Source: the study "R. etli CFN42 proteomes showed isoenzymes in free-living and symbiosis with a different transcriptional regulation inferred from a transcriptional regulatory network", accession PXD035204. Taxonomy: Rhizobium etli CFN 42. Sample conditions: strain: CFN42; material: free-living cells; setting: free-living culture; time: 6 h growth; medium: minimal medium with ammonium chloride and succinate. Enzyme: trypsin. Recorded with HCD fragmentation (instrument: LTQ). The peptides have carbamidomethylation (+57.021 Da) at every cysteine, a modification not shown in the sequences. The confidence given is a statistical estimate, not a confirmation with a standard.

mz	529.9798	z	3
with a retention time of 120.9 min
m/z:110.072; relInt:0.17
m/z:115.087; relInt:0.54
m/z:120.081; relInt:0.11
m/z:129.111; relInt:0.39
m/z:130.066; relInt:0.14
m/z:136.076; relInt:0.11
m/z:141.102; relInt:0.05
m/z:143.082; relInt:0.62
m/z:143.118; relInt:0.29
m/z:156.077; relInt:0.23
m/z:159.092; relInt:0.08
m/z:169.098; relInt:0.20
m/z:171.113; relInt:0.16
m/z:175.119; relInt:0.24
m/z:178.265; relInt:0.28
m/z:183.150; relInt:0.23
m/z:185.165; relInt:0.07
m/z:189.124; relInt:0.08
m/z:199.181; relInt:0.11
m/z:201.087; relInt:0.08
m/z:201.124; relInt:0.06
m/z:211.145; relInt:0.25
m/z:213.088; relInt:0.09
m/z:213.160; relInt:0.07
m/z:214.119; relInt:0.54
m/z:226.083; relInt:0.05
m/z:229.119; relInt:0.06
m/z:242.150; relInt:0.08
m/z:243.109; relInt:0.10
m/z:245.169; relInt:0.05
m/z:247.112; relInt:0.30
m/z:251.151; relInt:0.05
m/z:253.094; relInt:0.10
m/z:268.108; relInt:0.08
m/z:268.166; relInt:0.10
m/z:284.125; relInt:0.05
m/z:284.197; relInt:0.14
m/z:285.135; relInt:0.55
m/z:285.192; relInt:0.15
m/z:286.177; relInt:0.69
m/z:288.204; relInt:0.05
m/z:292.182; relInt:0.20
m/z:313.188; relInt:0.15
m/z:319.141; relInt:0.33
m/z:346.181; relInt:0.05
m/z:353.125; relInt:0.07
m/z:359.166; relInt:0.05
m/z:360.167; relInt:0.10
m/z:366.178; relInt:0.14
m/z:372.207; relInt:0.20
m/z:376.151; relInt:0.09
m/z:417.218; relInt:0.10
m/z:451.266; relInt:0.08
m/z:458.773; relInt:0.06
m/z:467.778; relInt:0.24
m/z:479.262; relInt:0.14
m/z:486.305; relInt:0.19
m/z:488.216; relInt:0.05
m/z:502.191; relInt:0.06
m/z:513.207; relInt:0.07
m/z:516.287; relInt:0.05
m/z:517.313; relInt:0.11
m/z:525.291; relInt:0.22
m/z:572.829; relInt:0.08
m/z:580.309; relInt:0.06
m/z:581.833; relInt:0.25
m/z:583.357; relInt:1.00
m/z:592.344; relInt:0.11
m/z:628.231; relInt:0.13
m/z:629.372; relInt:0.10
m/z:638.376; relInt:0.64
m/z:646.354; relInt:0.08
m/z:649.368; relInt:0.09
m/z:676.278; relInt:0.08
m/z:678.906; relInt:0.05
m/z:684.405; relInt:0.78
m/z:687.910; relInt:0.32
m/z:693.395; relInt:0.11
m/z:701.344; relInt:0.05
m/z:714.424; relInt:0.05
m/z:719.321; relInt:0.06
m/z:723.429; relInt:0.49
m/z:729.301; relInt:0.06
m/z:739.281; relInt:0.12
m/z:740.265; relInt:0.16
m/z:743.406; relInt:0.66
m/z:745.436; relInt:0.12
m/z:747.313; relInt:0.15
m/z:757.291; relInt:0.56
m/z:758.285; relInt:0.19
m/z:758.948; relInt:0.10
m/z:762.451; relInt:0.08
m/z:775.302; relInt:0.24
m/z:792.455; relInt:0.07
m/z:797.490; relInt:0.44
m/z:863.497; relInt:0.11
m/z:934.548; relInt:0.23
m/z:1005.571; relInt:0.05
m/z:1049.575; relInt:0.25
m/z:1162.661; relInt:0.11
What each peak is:
175.119 → y1
486.305 → y4
583.357 → y5
292.182 → y5++
684.405 → y6
797.490 → y7
934.548 → y8
467.778 → y8++
1049.575 → y9
525.291 → y9++
1162.661 → y10
581.833 → y10++
638.376 → y11++
687.910 → y12++
723.429 → y13++
758.948 → y14++
143.082 → b2
214.119 → b3
313.188 → b4
1005.571 → b10
458.773 → y8-H2O++
516.287 → y9-H2O++
572.829 → y10-H2O++
629.372 → y11-H2O++
678.906 → y12-H2O++
714.424 → y13-H2O++
115.087 → a2
285.192 → a4
143.118 → internal AV-CO
171.113 → internal AV
183.150 → internal PL-CO
185.165 → internal VI-CO
201.124 → internal ID-CO
211.145 → internal PL
213.160 → internal VI
229.119 → internal ID
242.150 → internal AAV
251.151 → internal HL
253.094 → internal DH
284.197 → internal AVI
366.178 → internal IDH
479.262 → internal IIDH
110.072 → Imm-H
Call: AAAVIIDHLTPPLTR
Estimated confidence: 0.99
Theoretical neutral mass: 1586.9144 Da
Precursor error: +2.0 ppm
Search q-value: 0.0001
Protein: Cobaltochelatase subunit CobN (cobN, Q2K7C0)
Measured neutral mass: 1586.918 Da
Order not shown by the fragments: P12-T14